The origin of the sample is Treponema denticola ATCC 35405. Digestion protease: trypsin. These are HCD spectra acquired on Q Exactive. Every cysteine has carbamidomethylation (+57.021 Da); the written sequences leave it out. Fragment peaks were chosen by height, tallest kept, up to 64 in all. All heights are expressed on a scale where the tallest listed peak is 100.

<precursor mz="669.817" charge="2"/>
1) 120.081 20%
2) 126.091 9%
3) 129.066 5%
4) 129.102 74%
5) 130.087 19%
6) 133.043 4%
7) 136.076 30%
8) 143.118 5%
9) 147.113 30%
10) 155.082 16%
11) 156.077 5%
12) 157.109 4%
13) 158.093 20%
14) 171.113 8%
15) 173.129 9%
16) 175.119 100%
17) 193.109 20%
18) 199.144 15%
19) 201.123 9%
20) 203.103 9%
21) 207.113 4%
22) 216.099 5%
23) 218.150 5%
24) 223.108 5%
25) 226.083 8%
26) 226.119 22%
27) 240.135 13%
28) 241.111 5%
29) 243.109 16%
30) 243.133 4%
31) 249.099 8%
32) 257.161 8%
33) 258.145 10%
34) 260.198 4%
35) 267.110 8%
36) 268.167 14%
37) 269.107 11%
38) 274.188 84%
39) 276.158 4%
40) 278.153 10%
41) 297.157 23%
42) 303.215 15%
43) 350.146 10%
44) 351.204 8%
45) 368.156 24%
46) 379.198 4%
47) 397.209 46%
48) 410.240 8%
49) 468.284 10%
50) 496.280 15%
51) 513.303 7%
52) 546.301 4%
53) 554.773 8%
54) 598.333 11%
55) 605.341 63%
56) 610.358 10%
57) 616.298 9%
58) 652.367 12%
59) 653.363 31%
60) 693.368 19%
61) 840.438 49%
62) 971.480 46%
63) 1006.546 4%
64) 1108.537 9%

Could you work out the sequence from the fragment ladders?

The precursor m/z of 669.817 at charge 2+ translates to a neutral mass of 1337.619 Da.

From a start of water plus a proton (19.018), the y ions read from the C-terminal end:
y1 175.119: +156.101 = R
y2 303.215: +128.096 = K
y4 546.301: +243.086 = a gap that could be D + Q, or E + N, or G + W
y5 693.368: +147.067 = F
y6 840.438: +147.070 = F
y7 971.480: +131.042 = M
y8 1108.537: +137.057 = H
Step from the final y ion to the whole peptide (MH+): 230.09 = a gap that could be E + T, or M + V

These steps get as far as [230.09 Da]HMFF[243.086 Da]KR, leaving the gaps open.

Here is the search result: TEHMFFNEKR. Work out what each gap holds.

230.09: TE, 230.090 by calculation
243.086: NE, 243.086 by calculation
The peptide's calculated mass is 1337.619 Da.

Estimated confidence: very high
Fragment annotation:
y1: 175.119
y2: 303.215
y4: 546.301
y5: 693.368
y6: 840.438
y7: 971.480
y8: 1108.537
y8++: 554.773
b3: 368.156
y1-H2O: 157.109
y1-NH3: 158.093
b3-H2O: 350.146
a2: 203.103
Imm-F: 120.081